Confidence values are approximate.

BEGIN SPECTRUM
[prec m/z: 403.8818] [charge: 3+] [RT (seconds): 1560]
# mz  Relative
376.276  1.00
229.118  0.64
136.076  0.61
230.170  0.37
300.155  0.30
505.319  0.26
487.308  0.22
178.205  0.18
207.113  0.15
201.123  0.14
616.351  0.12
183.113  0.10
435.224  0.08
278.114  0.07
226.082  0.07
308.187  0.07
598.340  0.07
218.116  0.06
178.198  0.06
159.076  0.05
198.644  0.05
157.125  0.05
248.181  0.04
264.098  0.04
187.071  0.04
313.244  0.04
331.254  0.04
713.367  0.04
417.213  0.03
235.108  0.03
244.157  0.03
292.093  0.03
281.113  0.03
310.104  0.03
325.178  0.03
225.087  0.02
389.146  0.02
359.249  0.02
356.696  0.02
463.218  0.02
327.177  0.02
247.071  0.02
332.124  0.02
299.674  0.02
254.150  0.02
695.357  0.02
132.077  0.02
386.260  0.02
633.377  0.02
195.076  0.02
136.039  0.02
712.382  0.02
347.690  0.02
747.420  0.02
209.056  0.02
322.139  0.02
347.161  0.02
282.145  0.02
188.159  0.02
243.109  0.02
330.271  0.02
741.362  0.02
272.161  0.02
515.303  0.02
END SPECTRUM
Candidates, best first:
1. LDAYNQEK(tmt) (almost certain, 99%)
Mods: a TMT 6/10/11-plex tag on K8
Formula: C50[13C]4H85N12[15N]O18
Calculated monoisotopic mass: 1208.6240 Da
Explained intensity: 75%
Bond coverage: 6 of 7
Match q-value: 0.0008
From protein: Farnesyl pyrophosphate synthase (Fdps, Q920E5)
Species: Mus musculus
Measured neutral mass: 1208.624 Da
Order not shown by the fragments: L1-D2
Peak labels:
* 136.076 = Y immonium
* 159.076 = internal DA-CO
* 187.071 = internal DA
* 201.123 = a2
* 207.113 = internal AY-CO
* 229.118 = b2
* 230.170 = intact tag
* 235.108 = internal AY
* 243.109 = internal NQ
* 244.157 = y2-H2O++
* 272.161 = a3
* 278.114 = internal YN
* 282.145 = b3-H2O
* 300.155 = b3
* 308.187 = y3-H2O++
* 359.249 = y1-NH3
* 376.276 = y1
* 435.224 = a4
* 463.218 = b4
* 487.308 = y2-H2O
* 505.319 = y2
* 616.351 = y3-NH3
* 633.377 = y3
* 747.420 = y4

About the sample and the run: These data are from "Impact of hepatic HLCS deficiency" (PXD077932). The biological source of the sample is Mus musculus. The protease here was trypsin. Instrument: Orbitrap Fusion Lumos (fragmentation by HCD).